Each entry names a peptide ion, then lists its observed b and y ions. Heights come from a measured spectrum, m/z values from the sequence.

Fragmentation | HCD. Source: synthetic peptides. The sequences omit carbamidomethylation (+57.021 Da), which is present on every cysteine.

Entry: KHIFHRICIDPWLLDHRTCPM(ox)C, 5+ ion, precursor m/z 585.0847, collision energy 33
```text
mz[127.087] = 1 [b3 3+]
mz[179.048] = 100 [y1]
mz[266.161] = 9 [b2]
mz[326.084] = 3 [y2]
mz[332.190] = 1 [b5 2+]
mz[364.868] = 2 [b8 3+]
mz[379.245] = 7 [b3]
mz[410.240] = 2 [b6 2+]
mz[423.137] = 15 [y3]
mz[440.905] = 22 [b10 3+]
mz[466.783] = 1 [b7 2+]
mz[489.191] = 5 [y7 2+]
mz[534.572] = 1 [y12 3+]
mz[535.282] = 1 [b12 3+]
mz[546.705] = 3 [y8 2+]
mz[546.798] = 10 [b8 2+]
mz[603.247] = 7 [y9 2+]
mz[603.340] = 7 [b9 2+]
mz[659.789] = 12 [y10 2+]
mz[660.853] = 48 [b10 2+]
mz[709.380] = 19 [b11 2+]
mz[752.828] = 3 [y11 2+]
mz[780.416] = 2 [b18 3+]
mz[801.355] = 5 [y12 2+]
mz[802.419] = 11 [b12 2+]
mz[833.760] = 1 [b19 3+]
mz[840.316] = 2 [y6]
mz[858.961] = 3 [b13 2+]
mz[977.375] = 2 [y7]
mz[1092.402] = 1 [y8]
```

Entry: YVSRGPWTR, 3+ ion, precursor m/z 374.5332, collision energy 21
```text
mz[175.119] = 1 [y1]
mz[253.640] = 1 [b4 2+]
mz[263.139] = 4 [b2]
mz[276.167] = 1 [y2]
mz[280.153] = 1 [y4 2+]
mz[330.677] = 1 [b6 2+]
mz[386.714] = 1 [y6 2+]
mz[430.230] = 100 [y7 2+]
mz[462.246] = 1 [y3]
mz[479.764] = 51 [y8 2+]
mz[559.299] = 1 [y4]
mz[563.294] = 1 [b5]
mz[616.320] = 1 [y5]
```

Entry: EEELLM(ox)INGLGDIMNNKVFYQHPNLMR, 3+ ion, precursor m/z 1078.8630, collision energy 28
```text
mz[175.119] = 100 [y1]
mz[259.092] = 37 [b2]
mz[388.135] = 65 [b3]
mz[630.339] = 64 [y5]
mz[767.398] = 31 [y6]
mz[895.457] = 38 [y7]
mz[896.443] = 35 [y14 2+]
mz[1039.009] = 49 [y17 2+]
mz[1058.520] = 35 [y8]
mz[1124.062] = 42 [y19 2+]
mz[1181.083] = 66 [y20 2+]
mz[1205.588] = 56 [y9]
mz[1237.625] = 40 [y21 2+]
mz[1304.657] = 35 [y10]
mz[1311.143] = 28 [y22 2+]
mz[1367.685] = 28 [y23 2+]
mz[1432.752] = 32 [y11]
```

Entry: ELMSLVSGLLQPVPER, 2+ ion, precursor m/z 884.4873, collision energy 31
```text
mz[175.119] = 8 [y1]
mz[243.134] = 20 [b2]
mz[304.162] = 1 [y2]
mz[374.174] = 4 [b3]
mz[401.214] = 39 [y3]
mz[461.206] = 7 [b4]
mz[500.283] = 3 [y4]
mz[574.291] = 6 [b5]
mz[597.336] = 56 [y5]
mz[673.359] = 2 [b6]
mz[725.394] = 21 [y6]
mz[817.412] = 2 [b8]
mz[838.478] = 29 [y7]
mz[930.496] = 4 [b9]
mz[951.562] = 11 [y8]
mz[1008.584] = 41 [y9]
mz[1095.616] = 100 [y10]
mz[1194.684] = 69 [y11]
mz[1307.768] = 13 [y12]
mz[1394.800] = 23 [y13]
mz[1525.841] = 7 [y14]
```

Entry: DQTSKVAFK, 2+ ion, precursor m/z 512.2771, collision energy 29
```text
mz[147.113] = 33 [y1]
mz[244.093] = 57 [b2]
mz[294.181] = 19 [y2]
mz[340.211] = 1 [y6 2+]
mz[345.140] = 11 [b3]
mz[365.218] = 19 [y3]
mz[390.734] = 11 [y7 2+]
mz[432.173] = 1 [b4]
mz[454.764] = 17 [y8 2+]
mz[464.287] = 14 [y4]
mz[560.267] = 1 [b5]
mz[592.382] = 10 [y5]
mz[659.336] = 6 [b6]
mz[679.414] = 39 [y6]
mz[730.373] = 12 [b7]
mz[780.461] = 100 [y7]
mz[877.441] = 7 [b8]
```